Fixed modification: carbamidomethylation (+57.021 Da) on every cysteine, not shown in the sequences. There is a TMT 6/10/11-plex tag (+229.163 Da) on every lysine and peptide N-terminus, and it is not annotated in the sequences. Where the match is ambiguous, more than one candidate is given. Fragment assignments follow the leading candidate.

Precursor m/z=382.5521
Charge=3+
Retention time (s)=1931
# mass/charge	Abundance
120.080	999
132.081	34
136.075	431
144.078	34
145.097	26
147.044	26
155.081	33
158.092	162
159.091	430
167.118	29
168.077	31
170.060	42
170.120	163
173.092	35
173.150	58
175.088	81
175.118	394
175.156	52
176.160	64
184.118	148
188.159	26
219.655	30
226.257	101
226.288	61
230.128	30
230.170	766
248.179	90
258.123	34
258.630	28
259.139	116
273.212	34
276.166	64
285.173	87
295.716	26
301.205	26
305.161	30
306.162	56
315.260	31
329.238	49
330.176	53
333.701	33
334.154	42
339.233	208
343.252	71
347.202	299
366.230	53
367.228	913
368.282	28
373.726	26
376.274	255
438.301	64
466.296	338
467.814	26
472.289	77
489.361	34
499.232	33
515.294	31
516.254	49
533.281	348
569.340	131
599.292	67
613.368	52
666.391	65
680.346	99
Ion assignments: 175.118 -> y1, 276.166 -> y2, 347.202 -> y3, 533.281 -> y4, 680.346 -> y5, 367.228 -> b1, 184.118 -> b1²⁺, 466.296 -> b2, 613.368 -> b3, 158.092 -> y1-NH3, 259.139 -> y2-NH3, 330.176 -> y3-NH3, 516.254 -> y4-NH3, 258.630 -> y4-NH3²⁺, 339.233 -> a1, 438.301 -> a2, 145.097 -> internal AT-CO, 155.081 -> internal AT-H2O, 173.092 -> internal AT, 230.128 -> internal WA-CO, 258.123 -> internal WA, 334.154 -> internal FW, 120.080 -> Imm-F, 159.091 -> Imm-W, 230.170 -> intact tag
Sequence: HVFWATR, confident
Modifications: only the fixed ones
Elemental formula: C52[13C]4H81N14[15N]O11
Precursor mass error: +0.0 ppm
Intensity explained: 69%
Backbone bonds with an ion: 6 of 6
Source protein: Polyprenol dehydrogenase (DHRSX, Q8N5I4)
Location: 250-256

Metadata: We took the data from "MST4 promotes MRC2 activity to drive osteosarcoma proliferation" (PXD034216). Organism of origin: Homo sapiens. Digestion enzyme: trypsin. Fragment spectra were generated by HCD and measured on Orbitrap Fusion.